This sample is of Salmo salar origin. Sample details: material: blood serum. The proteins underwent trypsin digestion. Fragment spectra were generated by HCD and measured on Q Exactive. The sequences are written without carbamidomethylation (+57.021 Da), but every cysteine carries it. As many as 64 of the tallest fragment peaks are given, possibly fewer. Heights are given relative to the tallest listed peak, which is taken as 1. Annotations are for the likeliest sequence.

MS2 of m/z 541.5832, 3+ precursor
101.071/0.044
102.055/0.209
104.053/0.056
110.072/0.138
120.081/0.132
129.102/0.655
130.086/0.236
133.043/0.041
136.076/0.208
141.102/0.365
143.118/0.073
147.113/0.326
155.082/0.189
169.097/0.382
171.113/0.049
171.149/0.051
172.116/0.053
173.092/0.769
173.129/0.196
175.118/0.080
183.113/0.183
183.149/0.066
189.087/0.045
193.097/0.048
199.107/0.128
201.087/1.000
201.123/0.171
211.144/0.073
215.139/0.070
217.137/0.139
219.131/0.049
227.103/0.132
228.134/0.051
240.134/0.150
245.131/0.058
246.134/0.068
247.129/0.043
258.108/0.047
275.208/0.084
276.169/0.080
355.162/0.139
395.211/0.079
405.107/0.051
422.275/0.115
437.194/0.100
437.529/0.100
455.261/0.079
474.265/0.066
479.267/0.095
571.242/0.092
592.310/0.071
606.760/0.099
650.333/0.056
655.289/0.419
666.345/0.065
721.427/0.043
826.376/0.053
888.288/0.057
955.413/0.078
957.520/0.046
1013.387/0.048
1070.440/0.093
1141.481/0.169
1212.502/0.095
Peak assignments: 201.087 = b2, 173.092 = a2, 129.102 = y1-H2O, 655.289 = y11++, 169.097 = internal-PA, 141.102 = internal-PA-CO, 147.113 = y1, 130.086 = y1-NH3, 102.055 = Imm-E, 1141.481 = y9, 240.134 = internal-PAA, 355.162 = internal-PAAD, 120.081 = Imm-F, 422.275 = y3, 437.529 = y11+++ isotope, 437.194 = y11+++, 606.760 = y10++, 1070.440 = y8, 571.242 = y9++, 275.208 = y2, 276.169 = internal-FK, 955.413 = y7, 211.144 = internal-LP, 183.149 = internal-LP-CO, 666.345 = y5, 826.376 = y6, 405.107 = internal-DQ[Deamidated]C, 258.108 = internal-AAD, 133.043 = Imm-C(cam)
Proposed peptide: AELPAADQ[Deamidated]CEDFKK - 99%
PTMs: deamidation on Q8; Elemental formula: C69H107N17O26S; Theoretical neutral mass: 1621.7294 Da; Intensity explained: 67%; Cleavages seen: 11 of 13; Order not shown by the fragments: A1-E2, E10-D11